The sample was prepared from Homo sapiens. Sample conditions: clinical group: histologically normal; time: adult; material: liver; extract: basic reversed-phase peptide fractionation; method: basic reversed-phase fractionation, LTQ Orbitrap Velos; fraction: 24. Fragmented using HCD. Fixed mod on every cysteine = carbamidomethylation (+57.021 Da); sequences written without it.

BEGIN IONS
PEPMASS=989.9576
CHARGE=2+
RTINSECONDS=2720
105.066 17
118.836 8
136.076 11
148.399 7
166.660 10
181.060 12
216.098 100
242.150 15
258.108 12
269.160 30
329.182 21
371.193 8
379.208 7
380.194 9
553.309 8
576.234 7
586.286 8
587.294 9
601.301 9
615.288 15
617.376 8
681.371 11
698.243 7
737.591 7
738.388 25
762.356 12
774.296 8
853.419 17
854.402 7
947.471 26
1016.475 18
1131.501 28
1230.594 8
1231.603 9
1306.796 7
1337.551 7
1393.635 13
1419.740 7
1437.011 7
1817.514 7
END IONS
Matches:
1. SQIQEYVDYN(deam)GGAGVQHI [99%]
PTMs: deamidation on N10
Chemical formula: C86H127N23O31
Theoretical neutral mass: 1977.9068 Da
Mass error: -3.1 ppm
Cleavages seen: 11 of 17
Peak annotations: 269.160 (y2 +HI), 553.309 (y5 +GVQ), 681.371 (y7 +GA), 738.388 (y8 +G), 853.419 (y9 +N(deam)), 1016.475 (y10 +Y), 1131.501 (y11 +D), 1230.594 (y12 +V), 1393.635 (y13 +Y), 216.098 (b2 +SQ), 329.182 (b3 +I), 586.286 (b5 +QE), 379.208 (y3-H2O), 380.194 (y3-NH3), 1337.551 (b12-H2O), 242.150 (internal-QI), 258.108 (internal-QE), 371.193 (internal-IQE), 136.076 (imm(Y)), 1231.603 (y12 isotope)